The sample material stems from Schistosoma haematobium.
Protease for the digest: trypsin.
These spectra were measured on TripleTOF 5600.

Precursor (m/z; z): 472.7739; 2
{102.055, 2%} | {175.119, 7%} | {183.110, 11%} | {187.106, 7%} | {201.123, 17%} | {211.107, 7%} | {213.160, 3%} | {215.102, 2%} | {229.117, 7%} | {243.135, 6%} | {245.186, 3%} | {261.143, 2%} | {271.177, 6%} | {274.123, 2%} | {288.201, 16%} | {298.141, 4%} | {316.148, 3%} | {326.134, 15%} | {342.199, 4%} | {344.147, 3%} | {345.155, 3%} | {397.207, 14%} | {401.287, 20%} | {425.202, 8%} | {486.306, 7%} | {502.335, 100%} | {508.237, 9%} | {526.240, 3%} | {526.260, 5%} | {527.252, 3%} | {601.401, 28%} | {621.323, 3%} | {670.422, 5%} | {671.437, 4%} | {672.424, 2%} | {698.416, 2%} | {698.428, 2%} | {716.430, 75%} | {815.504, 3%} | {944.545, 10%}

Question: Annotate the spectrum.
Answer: 175.119 y1 +R | 288.201 y2 +L | 401.287 y3 +I | 502.335 y4 +T | 601.401 y5 +V | 716.430 y6 +D | 815.504 y7 +V | 229.117 b2 +EV | 344.147 b3 +D | 271.177 y2-NH3 | 698.416 y6-H2O | 211.107 b2-H2O | 326.134 b3-H2O | 425.202 b4-H2O | 526.260 b5-H2O | 102.055 a1 | 201.123 a2 | 316.148 a3 | 944.545 precursor | 187.106 internal VD-CO | 215.102 internal VD

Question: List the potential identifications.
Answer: EVDVTILR
Confidence: 0.99

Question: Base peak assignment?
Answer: It is y4 at m/z 502.335: the last 4 residues (TILR), charge 1+.

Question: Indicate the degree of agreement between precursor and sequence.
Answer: Compared with the calculated m/z (472.7742), the error amounts to -0.6 ppm.